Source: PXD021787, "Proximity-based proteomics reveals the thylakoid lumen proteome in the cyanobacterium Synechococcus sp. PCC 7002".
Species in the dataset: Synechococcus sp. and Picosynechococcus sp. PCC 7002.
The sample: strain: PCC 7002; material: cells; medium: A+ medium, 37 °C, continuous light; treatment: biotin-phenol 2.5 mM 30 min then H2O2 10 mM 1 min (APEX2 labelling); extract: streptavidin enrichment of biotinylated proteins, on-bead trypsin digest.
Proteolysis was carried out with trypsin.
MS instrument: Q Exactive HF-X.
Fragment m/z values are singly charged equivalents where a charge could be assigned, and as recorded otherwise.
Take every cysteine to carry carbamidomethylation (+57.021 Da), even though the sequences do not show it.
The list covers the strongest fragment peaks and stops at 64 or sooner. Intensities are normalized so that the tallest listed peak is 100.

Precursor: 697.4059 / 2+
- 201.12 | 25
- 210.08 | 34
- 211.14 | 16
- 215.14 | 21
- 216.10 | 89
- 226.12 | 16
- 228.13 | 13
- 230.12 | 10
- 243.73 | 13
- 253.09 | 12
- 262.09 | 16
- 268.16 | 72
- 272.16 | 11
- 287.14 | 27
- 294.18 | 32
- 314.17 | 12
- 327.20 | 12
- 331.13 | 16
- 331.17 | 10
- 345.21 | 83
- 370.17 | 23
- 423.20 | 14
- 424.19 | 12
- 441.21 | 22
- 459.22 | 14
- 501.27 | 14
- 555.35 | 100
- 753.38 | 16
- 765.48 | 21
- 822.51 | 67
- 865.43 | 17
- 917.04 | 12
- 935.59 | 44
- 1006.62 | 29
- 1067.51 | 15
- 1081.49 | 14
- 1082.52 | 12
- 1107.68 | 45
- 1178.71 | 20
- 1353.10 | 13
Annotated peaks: 345.21 -> y3 +PTK | 555.35 -> y5 +PL | 765.48 -> y7 +PI | 822.51 -> y8 +G | 935.59 -> y9 +I | 1006.62 -> y10 +A | 1107.68 -> y11 +T | 1178.71 -> y12 +A | 216.10 -> b2 +TN | 287.14 -> b3 +A | 459.22 -> b5 +TA | 327.20 -> y3-H2O | 370.17 -> b4-H2O | 441.21 -> b5-H2O | 211.14 -> internal PI | 268.16 -> internal IGP
Peptide matches:
#1 TNATAIGPIPLPTK (confidence 0.99)
Modified residues: none
Protein: Small ribosomal subunit protein uS10 (rpsJ, B1XI62)
Position in protein: 35-48
Precursor neutral mass: 1392.797 Da
Residues the ladder does not order: T1-N2, P8-I9, P10-L11, P12-K14